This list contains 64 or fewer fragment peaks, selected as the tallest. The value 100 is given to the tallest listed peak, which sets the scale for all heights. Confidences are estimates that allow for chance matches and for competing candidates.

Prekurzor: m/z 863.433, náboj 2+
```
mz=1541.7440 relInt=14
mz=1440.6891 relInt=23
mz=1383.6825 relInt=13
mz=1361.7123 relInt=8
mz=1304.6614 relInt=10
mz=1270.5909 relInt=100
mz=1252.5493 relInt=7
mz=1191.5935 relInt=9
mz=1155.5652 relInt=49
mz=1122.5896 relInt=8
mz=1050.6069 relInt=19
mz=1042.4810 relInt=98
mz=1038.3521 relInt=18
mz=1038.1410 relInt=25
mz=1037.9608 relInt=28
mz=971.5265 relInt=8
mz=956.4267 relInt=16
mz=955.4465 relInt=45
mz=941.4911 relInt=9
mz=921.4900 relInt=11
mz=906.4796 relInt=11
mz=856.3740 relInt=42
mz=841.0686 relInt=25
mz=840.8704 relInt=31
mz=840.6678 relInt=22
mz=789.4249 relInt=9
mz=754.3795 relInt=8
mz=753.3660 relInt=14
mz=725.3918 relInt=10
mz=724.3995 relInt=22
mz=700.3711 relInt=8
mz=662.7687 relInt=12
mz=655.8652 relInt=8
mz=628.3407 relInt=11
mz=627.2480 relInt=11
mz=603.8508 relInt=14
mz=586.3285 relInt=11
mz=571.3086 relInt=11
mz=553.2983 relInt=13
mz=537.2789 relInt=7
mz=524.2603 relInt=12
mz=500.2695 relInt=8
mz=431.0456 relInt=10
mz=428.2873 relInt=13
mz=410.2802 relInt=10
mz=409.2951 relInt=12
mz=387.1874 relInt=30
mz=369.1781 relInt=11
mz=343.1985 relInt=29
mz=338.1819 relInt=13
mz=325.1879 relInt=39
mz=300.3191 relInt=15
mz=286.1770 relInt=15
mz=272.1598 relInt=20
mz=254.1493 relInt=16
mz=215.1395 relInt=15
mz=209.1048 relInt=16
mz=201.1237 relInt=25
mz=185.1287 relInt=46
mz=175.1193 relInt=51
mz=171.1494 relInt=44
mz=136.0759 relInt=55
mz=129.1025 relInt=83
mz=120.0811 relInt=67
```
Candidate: ALTGIDLSVCTQWYR (99%)
Modifications: none | Elemental formula: C77H120N20O23S | Bonds covered: 12 of 14 | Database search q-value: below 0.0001 | Protein match: Cell division cycle and apoptosis regulator protein 1 (Ccar1, Q8CH18) | Organism: Mus musculus | Precursor neutral mass: 1724.851 Da | Residues the ladder does not order: A1-L2, T11-Q12
Labelled peaks:
m/z 136.0759: Imm-Y
m/z 175.1193: y1+
m/z 185.1287: b2+
m/z 201.1237: internal-LS
m/z 215.1395: internal-LT
m/z 254.1493: internal-LTG-H2O
m/z 272.1598: internal-LTG
m/z 286.1770: b3+
m/z 325.1879: b4-H2O+
m/z 338.1819: y2+
m/z 343.1985: b4+
m/z 387.1874: internal-TGID
m/z 524.2603: y3+
m/z 553.2983: b6-H2O+
m/z 571.3086: b6+
m/z 753.3660: y5+
m/z 856.3740: y6+
m/z 955.4465: y7+
m/z 1042.4810: y8+
m/z 1155.5652: y9+
m/z 1270.5909: y10+
m/z 1383.6825: y11+
m/z 1440.6891: y12+
m/z 1541.7440: y13+

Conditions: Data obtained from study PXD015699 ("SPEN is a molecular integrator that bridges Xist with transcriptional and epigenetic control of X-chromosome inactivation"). The sample was taken from Mus musculus. Sample conditions: material: nuclear extract; extract: GFP-trap immunoprecipitate. Digested with trypsin. Mass spectrometer: Q Exactive HF-X. Fragmentation method: HCD.